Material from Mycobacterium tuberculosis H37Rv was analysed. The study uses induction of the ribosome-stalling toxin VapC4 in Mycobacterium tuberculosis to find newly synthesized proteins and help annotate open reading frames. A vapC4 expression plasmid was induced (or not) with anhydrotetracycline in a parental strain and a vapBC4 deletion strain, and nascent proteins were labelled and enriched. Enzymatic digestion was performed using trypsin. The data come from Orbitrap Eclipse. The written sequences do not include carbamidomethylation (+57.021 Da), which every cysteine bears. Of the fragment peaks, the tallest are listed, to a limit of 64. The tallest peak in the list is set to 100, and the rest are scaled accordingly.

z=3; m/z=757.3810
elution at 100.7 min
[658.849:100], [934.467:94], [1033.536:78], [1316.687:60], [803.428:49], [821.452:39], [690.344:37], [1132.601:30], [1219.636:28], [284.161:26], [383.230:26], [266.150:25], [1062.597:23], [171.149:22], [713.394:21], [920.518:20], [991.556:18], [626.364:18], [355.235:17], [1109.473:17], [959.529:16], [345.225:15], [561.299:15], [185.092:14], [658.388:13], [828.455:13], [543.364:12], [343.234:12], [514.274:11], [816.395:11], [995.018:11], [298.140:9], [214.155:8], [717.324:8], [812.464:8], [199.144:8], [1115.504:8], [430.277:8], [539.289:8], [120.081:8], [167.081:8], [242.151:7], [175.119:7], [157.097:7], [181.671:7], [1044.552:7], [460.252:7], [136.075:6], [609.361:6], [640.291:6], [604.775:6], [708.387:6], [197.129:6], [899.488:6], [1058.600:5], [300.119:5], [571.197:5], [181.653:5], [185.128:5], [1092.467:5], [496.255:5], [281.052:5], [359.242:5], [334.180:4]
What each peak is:
imm. Y	136.08
y1	175.12
a2	214.16
b2	242.15
PAE internal	298.14
AVY internal	334.18
y3	359.24
y4	430.28
b5	539.29
y5	543.36
PADDDG internal	571.20
y6	658.39
y13-NH3^2+	658.85
b7-NH3	690.34
y7	821.45
y8	920.52
y9	991.56
y10	1062.60
b11	1109.47
y13-NH3	1316.69
Peptide candidates:
#1 QLPAEPADDDGVAAVYDIAIAR: 99%
Modified residues: none
Calculated monoisotopic mass: 2269.1226 Da
Precursor error: -0.6 ppm
Bonds covered: 12 of 21
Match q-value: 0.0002
Protein's organism: Mycobacterium tuberculosis
Order taken from the database: Q1-L2, P3-E5, P6-G11, I20-A21
Likely co-fragmented peptide: VVPSVVMLETDLGR/2 at m/z 757.92, with b2 199.14, y3 345.23, b4 383.23, y4 460.25, y5 561.30, y7 803.43, y8 934.47, y9 1033.54, y10 1132.60, y11 1219.64